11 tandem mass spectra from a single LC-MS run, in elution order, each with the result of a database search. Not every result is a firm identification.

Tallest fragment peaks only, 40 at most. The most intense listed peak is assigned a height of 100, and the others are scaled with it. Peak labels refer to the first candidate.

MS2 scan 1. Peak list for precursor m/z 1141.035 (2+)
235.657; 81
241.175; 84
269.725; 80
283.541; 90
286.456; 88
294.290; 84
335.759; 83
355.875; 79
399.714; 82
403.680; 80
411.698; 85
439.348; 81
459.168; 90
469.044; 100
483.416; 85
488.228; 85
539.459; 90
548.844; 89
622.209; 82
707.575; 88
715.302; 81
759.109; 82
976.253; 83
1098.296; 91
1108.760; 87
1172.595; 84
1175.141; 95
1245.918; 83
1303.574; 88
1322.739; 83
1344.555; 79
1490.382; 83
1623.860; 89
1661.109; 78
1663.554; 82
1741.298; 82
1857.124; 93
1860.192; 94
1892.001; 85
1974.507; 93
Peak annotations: -
Suggested sequence: unassigned

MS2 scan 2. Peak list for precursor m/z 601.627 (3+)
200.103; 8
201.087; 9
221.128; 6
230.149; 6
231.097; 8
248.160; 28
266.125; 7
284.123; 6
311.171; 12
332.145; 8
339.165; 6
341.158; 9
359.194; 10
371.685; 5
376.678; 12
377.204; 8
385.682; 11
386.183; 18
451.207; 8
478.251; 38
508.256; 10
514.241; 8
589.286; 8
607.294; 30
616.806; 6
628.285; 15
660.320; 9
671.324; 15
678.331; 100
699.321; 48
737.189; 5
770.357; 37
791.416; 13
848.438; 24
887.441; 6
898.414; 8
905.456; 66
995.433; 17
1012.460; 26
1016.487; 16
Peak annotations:
y2 +TK: 248.160
y3 +E: 377.204
y4 +T: 478.251
y5 +E: 607.294
y6 +A: 678.331
y7 +I: 791.416
y8 +G: 848.438
y9 +G: 905.456
y13²⁺: 616.806
b3 +TFH: 386.183
b4 +Q: 514.241
b6 +GG: 628.285
b7 +A: 699.321
b8 +A: 770.357
b8²⁺: 385.682
b9 +Q: 898.414
b11 +GG: 1012.460
y2-H2O: 230.149
y3-H2O: 359.194
y5-H2O: 589.286
y6-H2O: 660.320
y9-H2O: 887.441
y10-NH3: 1016.487
y10-H2O²⁺: 508.256
b7-H2O²⁺: 341.158
b8-H2O²⁺: 376.678
b11-NH3: 995.433
a2: 221.128
a7: 671.324
int. AQ: 200.103
int. AE: 201.087
int. ET: 231.097
int. HQ: 266.125
int. TET: 332.145
Suggested sequence: TFHQGGAAQGGIAETETK (confidence 99%)
Protein's organism: Chlorobaculum tepidum | Order not shown by the fragments: T1-H3, T17-K18

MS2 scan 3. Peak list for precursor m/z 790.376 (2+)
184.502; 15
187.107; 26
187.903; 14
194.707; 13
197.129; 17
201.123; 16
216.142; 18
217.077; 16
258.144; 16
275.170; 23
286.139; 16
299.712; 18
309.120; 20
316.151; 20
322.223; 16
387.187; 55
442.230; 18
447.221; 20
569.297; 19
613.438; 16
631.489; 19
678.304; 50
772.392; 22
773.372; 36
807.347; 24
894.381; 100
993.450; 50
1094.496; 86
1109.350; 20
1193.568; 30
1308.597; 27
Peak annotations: -
Suggested sequence: unidentified

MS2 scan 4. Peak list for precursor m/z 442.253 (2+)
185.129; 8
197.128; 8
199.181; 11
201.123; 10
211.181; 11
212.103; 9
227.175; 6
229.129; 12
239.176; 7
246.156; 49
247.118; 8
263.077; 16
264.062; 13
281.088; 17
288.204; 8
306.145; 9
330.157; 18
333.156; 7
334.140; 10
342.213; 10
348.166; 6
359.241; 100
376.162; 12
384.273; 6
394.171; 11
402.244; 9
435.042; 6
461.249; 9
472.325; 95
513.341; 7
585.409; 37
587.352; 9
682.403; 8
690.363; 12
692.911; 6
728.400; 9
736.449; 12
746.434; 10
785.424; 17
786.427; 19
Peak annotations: -
Suggested sequence: unidentified

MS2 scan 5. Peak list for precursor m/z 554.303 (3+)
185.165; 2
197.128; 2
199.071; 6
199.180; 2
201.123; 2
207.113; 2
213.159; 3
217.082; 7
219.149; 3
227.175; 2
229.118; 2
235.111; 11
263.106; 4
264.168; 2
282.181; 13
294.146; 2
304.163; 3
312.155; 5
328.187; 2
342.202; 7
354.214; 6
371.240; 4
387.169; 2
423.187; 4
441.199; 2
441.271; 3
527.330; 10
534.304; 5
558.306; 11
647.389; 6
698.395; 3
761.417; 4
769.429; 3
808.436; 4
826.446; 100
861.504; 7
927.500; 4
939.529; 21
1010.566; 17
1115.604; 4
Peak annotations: -
Suggested sequence: none found

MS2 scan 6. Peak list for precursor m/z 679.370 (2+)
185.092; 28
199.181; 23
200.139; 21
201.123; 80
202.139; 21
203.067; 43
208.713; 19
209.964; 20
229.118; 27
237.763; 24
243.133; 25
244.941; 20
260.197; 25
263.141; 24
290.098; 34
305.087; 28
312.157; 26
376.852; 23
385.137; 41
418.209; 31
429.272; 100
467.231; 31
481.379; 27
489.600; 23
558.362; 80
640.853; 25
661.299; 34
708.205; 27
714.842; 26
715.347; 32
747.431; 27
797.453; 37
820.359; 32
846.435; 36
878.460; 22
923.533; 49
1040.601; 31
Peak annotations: -
Suggested sequence: unassigned

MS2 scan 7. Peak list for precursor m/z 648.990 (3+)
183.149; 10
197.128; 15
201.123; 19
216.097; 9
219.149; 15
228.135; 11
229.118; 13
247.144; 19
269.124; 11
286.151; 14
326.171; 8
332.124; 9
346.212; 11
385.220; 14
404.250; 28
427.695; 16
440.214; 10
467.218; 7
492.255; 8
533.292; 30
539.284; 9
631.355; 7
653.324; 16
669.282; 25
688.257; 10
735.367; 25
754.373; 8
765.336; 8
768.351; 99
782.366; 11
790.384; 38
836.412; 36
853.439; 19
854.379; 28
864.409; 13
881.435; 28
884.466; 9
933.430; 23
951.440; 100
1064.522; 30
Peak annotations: -
Suggested sequence: no peptide assigned

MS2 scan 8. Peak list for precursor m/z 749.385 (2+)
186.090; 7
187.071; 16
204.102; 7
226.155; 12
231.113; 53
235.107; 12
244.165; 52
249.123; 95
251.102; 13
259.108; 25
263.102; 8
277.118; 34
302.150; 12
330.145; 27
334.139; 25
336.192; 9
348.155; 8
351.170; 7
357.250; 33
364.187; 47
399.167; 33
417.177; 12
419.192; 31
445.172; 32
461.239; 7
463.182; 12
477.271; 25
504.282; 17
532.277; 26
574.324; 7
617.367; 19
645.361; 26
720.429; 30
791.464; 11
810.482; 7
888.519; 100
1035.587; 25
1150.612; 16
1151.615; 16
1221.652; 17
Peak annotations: -
Suggested sequence: unidentified

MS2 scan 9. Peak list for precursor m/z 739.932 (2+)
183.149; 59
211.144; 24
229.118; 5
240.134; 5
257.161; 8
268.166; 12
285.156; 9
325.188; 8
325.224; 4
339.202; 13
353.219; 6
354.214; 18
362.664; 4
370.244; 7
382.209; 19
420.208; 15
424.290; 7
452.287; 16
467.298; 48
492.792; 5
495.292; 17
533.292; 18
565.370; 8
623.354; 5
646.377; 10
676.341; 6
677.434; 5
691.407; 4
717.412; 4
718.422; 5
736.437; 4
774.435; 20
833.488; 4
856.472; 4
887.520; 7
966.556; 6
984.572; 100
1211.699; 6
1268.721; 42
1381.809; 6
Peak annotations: -
Suggested sequence: no reliable match

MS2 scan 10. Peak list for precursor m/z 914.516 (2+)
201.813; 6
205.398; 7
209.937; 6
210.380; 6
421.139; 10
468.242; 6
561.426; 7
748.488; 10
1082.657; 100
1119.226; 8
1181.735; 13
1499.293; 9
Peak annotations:
y10: 1082.657
y11 +V: 1181.735
b4: 421.139
Suggested sequence: ASDM[Oxidation]ILVPVIPTTLSVR (confidence 60%); something unlisted (confidence 40%)

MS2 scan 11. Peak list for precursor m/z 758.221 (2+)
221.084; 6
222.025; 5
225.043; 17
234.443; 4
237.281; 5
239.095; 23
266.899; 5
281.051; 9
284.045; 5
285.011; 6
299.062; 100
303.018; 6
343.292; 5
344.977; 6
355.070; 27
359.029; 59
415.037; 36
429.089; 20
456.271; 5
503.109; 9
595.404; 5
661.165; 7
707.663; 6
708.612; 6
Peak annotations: -
Suggested sequence: no confident match

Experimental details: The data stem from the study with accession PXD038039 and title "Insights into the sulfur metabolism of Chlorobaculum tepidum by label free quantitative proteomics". Organism(s): Chlorobaculum tepidum TLS. The protease here was trypsin. Fragmentation used: HCD.